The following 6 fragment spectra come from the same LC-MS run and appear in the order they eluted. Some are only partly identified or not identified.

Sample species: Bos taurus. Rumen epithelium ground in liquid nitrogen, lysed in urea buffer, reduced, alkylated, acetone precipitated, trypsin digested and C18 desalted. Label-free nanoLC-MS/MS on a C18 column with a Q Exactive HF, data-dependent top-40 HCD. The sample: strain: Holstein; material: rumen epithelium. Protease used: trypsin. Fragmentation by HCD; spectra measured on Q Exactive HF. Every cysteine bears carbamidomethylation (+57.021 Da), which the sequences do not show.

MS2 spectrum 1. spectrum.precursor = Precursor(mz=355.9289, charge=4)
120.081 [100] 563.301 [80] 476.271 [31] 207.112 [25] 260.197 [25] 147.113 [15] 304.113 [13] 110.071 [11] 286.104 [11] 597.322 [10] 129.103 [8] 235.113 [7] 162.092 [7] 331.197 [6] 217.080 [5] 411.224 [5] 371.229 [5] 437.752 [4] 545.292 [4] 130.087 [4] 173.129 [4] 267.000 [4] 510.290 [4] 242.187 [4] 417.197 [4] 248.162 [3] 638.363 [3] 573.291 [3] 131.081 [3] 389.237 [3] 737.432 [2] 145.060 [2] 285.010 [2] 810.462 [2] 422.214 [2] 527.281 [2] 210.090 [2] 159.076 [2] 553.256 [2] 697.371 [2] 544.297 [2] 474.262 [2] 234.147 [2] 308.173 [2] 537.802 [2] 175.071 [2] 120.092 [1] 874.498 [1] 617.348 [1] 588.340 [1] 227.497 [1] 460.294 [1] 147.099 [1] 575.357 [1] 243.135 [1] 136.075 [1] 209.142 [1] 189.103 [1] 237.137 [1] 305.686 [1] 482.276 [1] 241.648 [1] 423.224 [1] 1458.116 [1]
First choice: SAGCPHLSGAHLGR picked at isotope +1 (favoured)
Explained peaks: 110.071 (H immonium), 131.081 (a2), 159.076 (b2), 241.648 (y4²⁺), 474.262 (y9²⁺), 482.276 (y4), 697.371 (y7), 810.462 (y8)

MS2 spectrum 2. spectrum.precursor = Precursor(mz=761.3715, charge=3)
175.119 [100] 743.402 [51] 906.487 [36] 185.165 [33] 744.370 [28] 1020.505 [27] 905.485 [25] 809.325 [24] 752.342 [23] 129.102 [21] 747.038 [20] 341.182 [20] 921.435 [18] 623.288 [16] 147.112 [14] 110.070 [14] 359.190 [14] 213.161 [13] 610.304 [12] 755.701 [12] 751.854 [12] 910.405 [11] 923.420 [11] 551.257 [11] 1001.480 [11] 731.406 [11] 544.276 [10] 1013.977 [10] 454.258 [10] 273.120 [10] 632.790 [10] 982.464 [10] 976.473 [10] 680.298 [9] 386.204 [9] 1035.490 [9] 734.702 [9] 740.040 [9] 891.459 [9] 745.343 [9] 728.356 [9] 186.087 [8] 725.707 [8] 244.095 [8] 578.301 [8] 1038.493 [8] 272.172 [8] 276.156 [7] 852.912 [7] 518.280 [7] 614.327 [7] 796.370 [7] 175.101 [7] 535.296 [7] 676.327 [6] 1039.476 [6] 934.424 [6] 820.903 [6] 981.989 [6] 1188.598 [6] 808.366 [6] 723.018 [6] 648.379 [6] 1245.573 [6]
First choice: VLGQHLDQEPAKR[Deamidated]EEQM[Oxidation]EK (probable)
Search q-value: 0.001; Protein: Involucrin (IVL, A0ABI0P6Q9)
Explained peaks: 110.070 (H immonium), 129.102 (y1-H2O), 147.112 (y1), 185.165 (a2), 213.161 (b2), 276.156 (y2), 359.190 (y3-CH4SO), 518.280 (b5-NH3), 535.296 (b5), 551.257 (y4), 623.288 (y10-NH3²⁺), 648.379 (b6), 680.298 (y5), 740.040 (precursor-CH4SO³⁺), 751.854 (y12-NH3²⁺), 755.701 (precursor-NH3³⁺), 809.325 (y6), 891.459 (b8), 934.424 (y15-NH3²⁺), 1020.505 (b9), 1035.490 (y17²⁺), 1188.598 (b11), 1245.573 (y10-NH3)

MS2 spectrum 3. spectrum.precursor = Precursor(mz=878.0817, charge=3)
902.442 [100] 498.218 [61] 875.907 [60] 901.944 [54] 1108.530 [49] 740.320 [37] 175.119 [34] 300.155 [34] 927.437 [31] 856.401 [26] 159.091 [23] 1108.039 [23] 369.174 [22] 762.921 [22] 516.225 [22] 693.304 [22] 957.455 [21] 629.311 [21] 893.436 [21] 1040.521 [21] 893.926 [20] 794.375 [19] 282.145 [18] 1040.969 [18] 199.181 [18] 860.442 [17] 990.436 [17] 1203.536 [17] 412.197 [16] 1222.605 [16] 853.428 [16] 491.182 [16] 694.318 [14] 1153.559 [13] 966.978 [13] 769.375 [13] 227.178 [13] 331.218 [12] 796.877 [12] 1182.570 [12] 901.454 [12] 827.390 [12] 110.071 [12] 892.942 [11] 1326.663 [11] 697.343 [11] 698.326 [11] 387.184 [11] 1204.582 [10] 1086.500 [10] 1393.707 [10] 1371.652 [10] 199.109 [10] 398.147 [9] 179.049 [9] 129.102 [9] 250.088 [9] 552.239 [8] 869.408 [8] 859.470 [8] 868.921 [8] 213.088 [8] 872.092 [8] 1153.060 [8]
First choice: LLTSHTGNTSNSEDILASACYTVR, carrying a sodium ion in place of a proton (+21.982 Da) at an undetermined site (uncertain)
Explained peaks: 110.071 (H immonium), 175.119 (y1), 199.181 (a2), 227.178 (b2), 698.326 (y5), 740.320 (b14²⁺), 769.375 (y6), 856.401 (y7), 872.092 (precursor-H2O³⁺), 927.437 (y8), 990.436 (y18²⁺), 1040.521 (y9), 1040.969 (y19²⁺), 1108.530 (b11-H2O), 1203.536 (y22²⁺)

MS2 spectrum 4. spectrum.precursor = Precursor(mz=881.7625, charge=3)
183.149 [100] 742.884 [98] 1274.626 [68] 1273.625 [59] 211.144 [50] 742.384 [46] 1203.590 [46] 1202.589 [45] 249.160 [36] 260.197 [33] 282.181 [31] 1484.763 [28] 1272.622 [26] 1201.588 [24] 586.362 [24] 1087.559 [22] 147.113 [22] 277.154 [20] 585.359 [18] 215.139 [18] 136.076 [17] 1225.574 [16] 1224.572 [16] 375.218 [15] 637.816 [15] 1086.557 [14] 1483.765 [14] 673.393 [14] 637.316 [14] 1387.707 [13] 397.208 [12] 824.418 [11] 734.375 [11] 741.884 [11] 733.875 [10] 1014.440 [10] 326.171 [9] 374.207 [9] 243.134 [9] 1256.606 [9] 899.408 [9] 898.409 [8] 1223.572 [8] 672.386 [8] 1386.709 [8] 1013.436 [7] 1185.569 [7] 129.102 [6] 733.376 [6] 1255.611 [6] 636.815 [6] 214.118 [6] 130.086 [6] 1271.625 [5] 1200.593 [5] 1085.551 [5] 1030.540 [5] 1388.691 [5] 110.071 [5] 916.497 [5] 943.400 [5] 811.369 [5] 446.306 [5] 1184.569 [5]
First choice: no reliable match

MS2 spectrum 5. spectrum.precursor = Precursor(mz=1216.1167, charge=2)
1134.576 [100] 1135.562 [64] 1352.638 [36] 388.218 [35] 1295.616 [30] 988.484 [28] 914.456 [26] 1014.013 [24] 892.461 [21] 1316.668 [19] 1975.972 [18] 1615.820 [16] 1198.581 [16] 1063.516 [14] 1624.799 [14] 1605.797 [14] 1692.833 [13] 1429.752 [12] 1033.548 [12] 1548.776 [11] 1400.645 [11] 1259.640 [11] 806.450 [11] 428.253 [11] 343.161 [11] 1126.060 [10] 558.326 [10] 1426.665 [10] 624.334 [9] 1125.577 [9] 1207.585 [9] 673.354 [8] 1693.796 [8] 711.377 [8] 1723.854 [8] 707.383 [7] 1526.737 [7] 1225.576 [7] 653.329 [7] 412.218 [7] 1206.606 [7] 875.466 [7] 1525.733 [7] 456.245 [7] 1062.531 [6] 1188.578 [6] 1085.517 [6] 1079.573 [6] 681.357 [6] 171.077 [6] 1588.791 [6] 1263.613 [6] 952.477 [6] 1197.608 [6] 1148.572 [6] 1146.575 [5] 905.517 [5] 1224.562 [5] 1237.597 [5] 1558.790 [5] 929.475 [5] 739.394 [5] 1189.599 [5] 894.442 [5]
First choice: LGVGAATHVVVYDASDQGLYAAPR picked at isotope +1 (probable)
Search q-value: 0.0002; Protein: Sulfurtransferase (MPST, A0A3Q1M9D2)
Explained peaks: 673.354 (y6-NH3), 707.383 (b8), 806.450 (b9), 875.466 (y8), 905.517 (b10), 1148.572 (y11), 1206.606 (precursor-H2O²⁺), 1263.613 (y12), 1426.665 (y13), 1525.733 (y14), 1526.737 (y14 iso1), 1624.799 (y15), 1723.854 (y16)

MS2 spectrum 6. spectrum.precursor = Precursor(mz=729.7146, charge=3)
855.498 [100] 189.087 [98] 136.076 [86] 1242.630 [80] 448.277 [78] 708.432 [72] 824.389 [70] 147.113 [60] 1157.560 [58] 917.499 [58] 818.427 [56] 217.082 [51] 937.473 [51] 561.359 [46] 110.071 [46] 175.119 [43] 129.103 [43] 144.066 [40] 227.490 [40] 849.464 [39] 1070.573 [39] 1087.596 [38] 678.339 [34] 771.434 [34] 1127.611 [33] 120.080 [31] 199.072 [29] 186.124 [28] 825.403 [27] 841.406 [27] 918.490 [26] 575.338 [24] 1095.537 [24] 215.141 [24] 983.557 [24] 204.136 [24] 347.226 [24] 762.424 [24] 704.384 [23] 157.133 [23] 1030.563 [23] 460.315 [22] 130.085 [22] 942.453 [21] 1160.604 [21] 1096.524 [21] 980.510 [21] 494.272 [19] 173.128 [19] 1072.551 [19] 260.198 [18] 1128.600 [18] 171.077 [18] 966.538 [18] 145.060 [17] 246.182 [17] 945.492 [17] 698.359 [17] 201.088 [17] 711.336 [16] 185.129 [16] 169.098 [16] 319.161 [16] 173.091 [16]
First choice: VGSHITGGDIYGIVNEN[Deamidated]SLIK (secure)
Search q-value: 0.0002; Protein: V-type proton ATPase catalytic subunit A (ATP6V1A, P31404)
Explained peaks: 110.071 (H immonium), 129.103 (a2), 130.085 (y1-NH3), 136.076 (Y immonium), 147.113 (y1), 260.198 (y2), 460.315 (y4), 494.272 (b5), 575.338 (y5), 704.384 (y6), 818.427 (y7), 824.389 (b9), 917.499 (y8), 937.473 (b10), 1070.573 (y10-NH3), 1087.596 (y10), 1157.560 (b12)